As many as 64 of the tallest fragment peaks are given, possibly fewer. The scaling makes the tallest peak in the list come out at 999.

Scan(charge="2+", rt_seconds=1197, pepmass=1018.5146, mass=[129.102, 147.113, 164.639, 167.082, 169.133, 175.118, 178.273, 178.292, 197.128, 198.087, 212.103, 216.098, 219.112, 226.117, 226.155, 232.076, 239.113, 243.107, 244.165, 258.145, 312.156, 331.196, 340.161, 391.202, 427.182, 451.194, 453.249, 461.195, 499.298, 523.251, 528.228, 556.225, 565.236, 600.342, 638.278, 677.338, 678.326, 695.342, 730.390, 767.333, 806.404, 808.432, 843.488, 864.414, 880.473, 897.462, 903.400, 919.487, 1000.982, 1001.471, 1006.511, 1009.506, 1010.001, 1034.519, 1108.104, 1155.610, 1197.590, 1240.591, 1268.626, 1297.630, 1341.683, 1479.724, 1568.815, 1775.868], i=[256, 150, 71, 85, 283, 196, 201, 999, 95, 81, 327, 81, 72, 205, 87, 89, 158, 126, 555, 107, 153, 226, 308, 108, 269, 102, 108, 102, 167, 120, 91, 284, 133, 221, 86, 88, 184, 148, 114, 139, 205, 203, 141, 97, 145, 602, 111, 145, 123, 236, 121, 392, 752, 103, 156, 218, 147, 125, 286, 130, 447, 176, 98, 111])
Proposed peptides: {"QNPQNIGEHVLTC(cam)TLSPK": "very high, 99%"}
Molecular formula: C86H142N26O29S
Share of listed intensity explained: 41%
Bonds covered: 10 of 17
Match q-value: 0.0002
Stretches of unproven order: Q1-N2, N5-I6, G7-E8, H9-V10, T12-L15
Annotation:
147.113	y1
244.165	y2
331.196	y3
806.404	y7
919.487	y8
1155.610	y10
1341.683	y12
1568.815	y14
897.462	y16++
243.107	b2
340.161	b3
695.342	b6
129.102	y1-H2O
226.155	y2-H2O
451.194	b4-NH3
565.236	b5-NH3
677.338	b6-H2O
678.326	b6-NH3
1009.506	p-H2O++
1010.001	p-NH3++

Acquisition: Sample origin: Mus musculus. The peptides result from digestion with trypsin. Recorded with HCD fragmentation (instrument: LTQ Orbitrap Elite).